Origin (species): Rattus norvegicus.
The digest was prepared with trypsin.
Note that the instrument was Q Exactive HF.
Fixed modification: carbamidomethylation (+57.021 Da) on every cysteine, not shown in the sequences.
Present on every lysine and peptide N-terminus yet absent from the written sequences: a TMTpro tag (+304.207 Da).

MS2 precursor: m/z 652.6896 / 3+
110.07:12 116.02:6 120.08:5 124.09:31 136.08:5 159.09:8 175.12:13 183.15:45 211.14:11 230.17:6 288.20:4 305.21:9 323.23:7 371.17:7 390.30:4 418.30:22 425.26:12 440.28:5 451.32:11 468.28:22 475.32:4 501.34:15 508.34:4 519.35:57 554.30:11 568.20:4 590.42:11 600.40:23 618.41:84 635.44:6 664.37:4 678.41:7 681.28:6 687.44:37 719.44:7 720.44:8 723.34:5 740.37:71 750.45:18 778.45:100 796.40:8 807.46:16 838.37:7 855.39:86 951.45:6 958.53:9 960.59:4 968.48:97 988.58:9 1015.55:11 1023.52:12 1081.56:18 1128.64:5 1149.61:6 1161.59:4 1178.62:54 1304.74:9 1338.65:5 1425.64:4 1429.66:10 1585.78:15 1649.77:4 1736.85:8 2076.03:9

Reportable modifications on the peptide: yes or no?
No, none to report.

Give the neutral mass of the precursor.
It comes to 1955.047 Da, via (m/z − 1.00728) × 3.

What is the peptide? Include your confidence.
* LTVCPIIDGEEHLR 99%

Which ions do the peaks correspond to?
- H immonium, 110.07
- y1, 175.12
- int(PI-CO), 183.15
- int(PI), 211.14
- y2, 288.20
- intact tag, 305.21
- int(CPI), 371.17
- a1, 390.30
- b1, 418.30
- y3, 425.26
- b2-H2O, 501.34
- b2, 519.35
- y4, 554.30
- a3, 590.42
- b3-H2O, 600.40
- b3, 618.41
- y6-NH3, 723.34
- y6, 740.37
- a4, 750.45
- b4, 778.45
- y7-NH3, 838.37
- y7, 855.39
- y8-NH3, 951.45
- a6, 960.59
- y8, 968.48
- b6, 988.58
- y9, 1081.56
- y10-NH3, 1161.59
- y10, 1178.62
- y11, 1338.65

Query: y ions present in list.
y1, y2, y3, y4, y6, y7, y8, y9, y10 and y11.

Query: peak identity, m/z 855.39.
The m/z 855.39 peak is y7, meaning the last 7 residues (DGEEHLR), charge 1+.

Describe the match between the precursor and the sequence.
From the calculated m/z, 652.6896, an error of -0.1 ppm follows.